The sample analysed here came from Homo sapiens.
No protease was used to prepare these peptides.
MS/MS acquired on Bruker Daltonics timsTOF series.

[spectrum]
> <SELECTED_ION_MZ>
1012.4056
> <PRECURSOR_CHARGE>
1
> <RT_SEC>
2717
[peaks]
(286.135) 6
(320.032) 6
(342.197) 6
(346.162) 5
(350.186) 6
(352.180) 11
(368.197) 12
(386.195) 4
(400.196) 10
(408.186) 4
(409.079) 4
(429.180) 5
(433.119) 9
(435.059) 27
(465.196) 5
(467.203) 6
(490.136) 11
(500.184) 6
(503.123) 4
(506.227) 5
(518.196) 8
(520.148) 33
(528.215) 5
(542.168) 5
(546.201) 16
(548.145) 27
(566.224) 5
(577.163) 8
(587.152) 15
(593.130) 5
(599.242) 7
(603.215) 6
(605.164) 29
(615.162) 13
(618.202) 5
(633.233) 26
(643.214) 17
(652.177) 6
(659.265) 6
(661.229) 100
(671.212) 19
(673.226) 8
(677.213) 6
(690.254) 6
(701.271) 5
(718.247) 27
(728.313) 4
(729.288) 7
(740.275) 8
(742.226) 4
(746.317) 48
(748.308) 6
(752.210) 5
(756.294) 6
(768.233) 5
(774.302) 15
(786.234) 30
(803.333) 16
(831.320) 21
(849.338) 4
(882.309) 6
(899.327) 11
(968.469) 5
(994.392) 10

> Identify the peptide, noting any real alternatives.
{"VEDSDDGIY": "99%"}

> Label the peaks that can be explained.
286.14 [int DGI] | 352.18 [y3] | 433.12 [int DSDD] | 467.20 [y4] | 518.20 [a5] | 546.20 [b5] | 633.23 [a6] | 643.21 [b6-H2O] | 661.23 [b6] | 690.25 [a7] | 718.25 [b7] | 803.33 [a8] | 831.32 [b8] | 994.39 [parent-H2O]

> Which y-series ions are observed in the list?
y3 and y4.